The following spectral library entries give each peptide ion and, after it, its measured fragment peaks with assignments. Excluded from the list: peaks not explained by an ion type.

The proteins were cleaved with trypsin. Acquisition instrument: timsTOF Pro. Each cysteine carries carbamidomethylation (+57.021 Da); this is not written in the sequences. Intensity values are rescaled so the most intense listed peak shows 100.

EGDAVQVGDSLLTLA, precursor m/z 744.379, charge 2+
284.086	9	b3-H2O
302.098	8	b3
355.121	9	b4-H2O
373.141	25	b4
472.205	19	b5
600.261	57	b6
699.325	60	b7
756.346	10	b8
771.424	15	y8-H2O
789.430	12	y8
871.373	14	b9
940.384	16	b10-H2O
958.406	14	b10
1016.573	11	y10
1053.482	26	b11-H2O
1071.486	93	b11
1184.568	53	b12
1267.612	100	b13-H2O
Certainty: 99%

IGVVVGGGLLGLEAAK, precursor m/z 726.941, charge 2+
270.184	8	b3
369.243	7	b4
418.228	11	y4
440.323	13	a5
468.316	5	b5
525.346	5	b6
588.326	11	y6
661.881	4	y15-NH3 2+
701.418	17	y7
752.465	10	b9
847.544	14	b10-H2O
865.558	4	b10
871.515	11	y9
928.542	15	y10
985.562	100	y11
1084.625	92	y12
1183.713	9	y13
1282.774	4	y14
1339.794	4	y15
Certainty: 99%